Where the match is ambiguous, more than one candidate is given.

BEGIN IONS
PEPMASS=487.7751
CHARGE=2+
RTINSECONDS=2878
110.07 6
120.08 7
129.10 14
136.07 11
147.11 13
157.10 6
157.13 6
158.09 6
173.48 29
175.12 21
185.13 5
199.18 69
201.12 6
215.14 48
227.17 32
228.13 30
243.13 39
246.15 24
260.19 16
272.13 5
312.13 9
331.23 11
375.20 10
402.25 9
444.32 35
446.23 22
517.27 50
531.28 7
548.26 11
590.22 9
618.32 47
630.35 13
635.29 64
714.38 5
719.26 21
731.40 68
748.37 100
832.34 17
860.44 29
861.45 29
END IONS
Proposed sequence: LLLSNMQR 0.95
PTMs: none
Chemical formula: C41H75N13O12S
Calculated monoisotopic mass: 973.5379 Da
Backbone bonds with an ion: 5 of 7
Organism: Labeo rohita
Residues the ladder does not order: N5-Q7
Peak annotations:
y1+ +R	175.12
y4+ +NMQ	548.26
y5+ +S	635.29
y6+ +L	748.37
y7+ +L	861.45
b2+ +LL	227.17
y1-NH3+	158.09
a2+	199.18
Looks chimeric with: SSHYDELLAAEAR, 3+, precursor 487.90. Ions: y2+ 246.15, b3+ 312.13, y3+ 375.20, y4+ 446.23, y5+ 517.27, b5+ 590.22, y6+ 630.35, b6+ 719.26, b7+ 832.34

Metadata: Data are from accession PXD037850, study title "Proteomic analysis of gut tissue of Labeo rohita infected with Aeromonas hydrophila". Sample from Labeo rohita. Conditions of this sample: material: intestine tissue; treatment: vehicle (PBS injection); time: 48 hours post infection. The digest was prepared with trypsin. Data were collected with HCD fragmentation on Orbitrap Fusion.